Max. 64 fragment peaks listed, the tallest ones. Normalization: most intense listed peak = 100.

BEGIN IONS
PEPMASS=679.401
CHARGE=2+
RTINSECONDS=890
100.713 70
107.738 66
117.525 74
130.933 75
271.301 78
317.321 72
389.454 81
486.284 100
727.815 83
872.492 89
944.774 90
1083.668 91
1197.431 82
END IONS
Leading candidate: TITAVTVNNRLR
Est. probability: 60%
Not ruled out: none in contention
Ions assigned: 486.28 b5 | 872.49 y7

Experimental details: Sample conditions: organism: Homo sapiens; strain: HEK293T; material: cells; genotype: overexpression of Flag-tagged p27 (CDKN1B); treatment: anti-Flag (p27) immunoprecipitation; extract: immunoprecipitate. Peptides were produced with trypsin as the protease. Instrument used: Q Exactive HF. Fragmentation used: HCD.